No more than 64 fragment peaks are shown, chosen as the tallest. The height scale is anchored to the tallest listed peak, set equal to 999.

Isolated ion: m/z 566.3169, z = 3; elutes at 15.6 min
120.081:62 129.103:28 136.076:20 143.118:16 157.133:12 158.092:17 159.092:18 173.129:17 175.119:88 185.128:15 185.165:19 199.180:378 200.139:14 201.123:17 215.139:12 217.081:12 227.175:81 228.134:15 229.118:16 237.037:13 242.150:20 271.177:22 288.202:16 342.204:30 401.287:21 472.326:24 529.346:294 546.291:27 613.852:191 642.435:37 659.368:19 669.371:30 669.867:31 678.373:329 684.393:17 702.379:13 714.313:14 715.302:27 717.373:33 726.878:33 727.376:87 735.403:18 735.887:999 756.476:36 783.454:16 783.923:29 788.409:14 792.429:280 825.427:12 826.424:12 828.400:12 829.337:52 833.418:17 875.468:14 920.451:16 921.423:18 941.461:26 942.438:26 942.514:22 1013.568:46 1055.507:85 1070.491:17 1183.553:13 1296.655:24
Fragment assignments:
175.119: y1 +R
288.202: y2 +L
401.287: y3 +L
472.326: y4 +A
529.346: y5 +G
642.435: y6 +I
756.476: y7 +N
1013.568: y10 +AGE
613.852: y12^2 +GR
678.373: y13^2 +E
735.887: y14^2 +D
792.429: y15^2 +L
227.175: b2 +LL
342.204: b3 +D
941.461: b9
1055.507: b10 +N
1296.655: b13 +IGA
158.092: y1-NH3
271.177: y2-NH3
669.371: y13-H2O^2
669.867: y13-NH3^2
726.878: y14-H2O^2
727.376: y14-NH3^2
783.923: y15-NH3^2
199.180: a2
157.133: int. AL-CO
185.128: int. AL
200.139: int. NI-CO
201.123: int. LD-CO
228.134: int. NI
229.118: int. LD
242.150: int. IGA
Best match: LLDEGRAGENIGALLR (confident, 99%)
Formula: C72H125N23O24
Monoisotopic mass: 1695.9268 Da
Precursor error: +1.2 ppm
Precursor neutral mass: 1695.929 Da
Residues whose order the peaks leave open: G5-R6, A7-E9

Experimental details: Sample details: organism: unclassified Chromatiaceae bacterium; strain: isolate SS13; material: cells. The proteins were cleaved with trypsin. The mass spectrometer was Q Exactive HF.